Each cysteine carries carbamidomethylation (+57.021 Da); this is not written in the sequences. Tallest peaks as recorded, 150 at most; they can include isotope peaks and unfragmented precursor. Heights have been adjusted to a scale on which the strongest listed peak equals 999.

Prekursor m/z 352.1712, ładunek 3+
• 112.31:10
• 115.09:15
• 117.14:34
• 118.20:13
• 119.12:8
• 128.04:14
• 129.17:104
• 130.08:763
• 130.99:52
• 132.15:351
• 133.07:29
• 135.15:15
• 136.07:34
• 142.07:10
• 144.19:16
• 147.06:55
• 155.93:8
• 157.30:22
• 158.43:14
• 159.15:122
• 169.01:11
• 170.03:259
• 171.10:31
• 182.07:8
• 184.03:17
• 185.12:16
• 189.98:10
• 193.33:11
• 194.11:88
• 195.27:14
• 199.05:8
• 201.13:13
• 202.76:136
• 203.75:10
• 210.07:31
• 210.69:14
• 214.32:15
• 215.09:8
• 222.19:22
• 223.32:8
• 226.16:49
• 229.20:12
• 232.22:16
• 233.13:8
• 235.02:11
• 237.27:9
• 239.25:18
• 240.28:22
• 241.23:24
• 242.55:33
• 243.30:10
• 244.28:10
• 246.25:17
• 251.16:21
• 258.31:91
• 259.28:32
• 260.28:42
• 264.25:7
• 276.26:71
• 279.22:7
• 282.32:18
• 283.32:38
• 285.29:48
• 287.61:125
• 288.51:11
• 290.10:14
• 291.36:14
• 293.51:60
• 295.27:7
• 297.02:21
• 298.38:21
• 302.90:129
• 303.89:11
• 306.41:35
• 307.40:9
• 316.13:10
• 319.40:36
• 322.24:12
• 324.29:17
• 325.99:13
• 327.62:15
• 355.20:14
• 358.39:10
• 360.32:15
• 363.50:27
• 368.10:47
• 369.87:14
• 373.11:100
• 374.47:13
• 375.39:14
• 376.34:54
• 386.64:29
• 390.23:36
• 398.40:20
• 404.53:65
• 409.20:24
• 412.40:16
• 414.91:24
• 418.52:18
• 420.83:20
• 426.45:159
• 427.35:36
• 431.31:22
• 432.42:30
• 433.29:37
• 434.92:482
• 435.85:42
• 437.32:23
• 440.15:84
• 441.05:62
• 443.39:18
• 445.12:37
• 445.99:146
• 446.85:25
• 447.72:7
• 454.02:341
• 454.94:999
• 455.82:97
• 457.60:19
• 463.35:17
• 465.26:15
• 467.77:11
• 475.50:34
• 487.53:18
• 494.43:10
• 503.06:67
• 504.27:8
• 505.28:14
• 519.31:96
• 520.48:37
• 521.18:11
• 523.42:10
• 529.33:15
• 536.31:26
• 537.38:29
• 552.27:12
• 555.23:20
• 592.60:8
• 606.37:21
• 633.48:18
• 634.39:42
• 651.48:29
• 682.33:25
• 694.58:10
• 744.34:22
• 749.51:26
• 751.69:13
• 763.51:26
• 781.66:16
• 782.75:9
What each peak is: 129.17 -> y1-H2O+ | 130.08 -> y1-NH3+ | 136.07 -> Imm-Y | 147.06 -> y1+ | 159.15 -> Imm-W | 202.76 -> y3++ | 258.31 -> y2-H2O+ | 276.26 -> y2+ | 373.11 -> b2+ | 434.92 -> y6++ | 445.99 -> b6-H2O++ | 454.94 -> b6++ | 519.31 -> y4+ | 520.48 -> y4+ M+1 | 536.31 -> b3+ | 682.33 -> y5+
ID: WWYDKEK
Probability correct: 99%
Modifications: none
Elemental formula: C52H67N11O13
Monoisotopic mass: 1053.4920 Da
Precursor error: -0.2 ppm
Intensity explained: 44%
Cleavages seen: 6 of 6
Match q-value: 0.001
Observed mass: 1053.492 Da

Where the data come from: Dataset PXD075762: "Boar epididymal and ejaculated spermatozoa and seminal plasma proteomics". Sample source (organism): Sus scrofa domesticus. The study characterises the proteomes of boar epididymal spermatozoa, ejaculated spermatozoa and seminal plasma to identify seminal plasma proteins bound to ejaculated sperm. Pooled samples from several boars were separated by SDS-PAGE into 20 gel bands each, and each band was analysed by nanoLC-MS/MS, in technical triplicate for the sperm samples. Digestion enzyme: trypsin. The instrument in this experiment was LTQ Orbitrap Velos; ions were fragmented by CID. Low-resolution MS/MS; allow 0.5 m/z on fragment masses.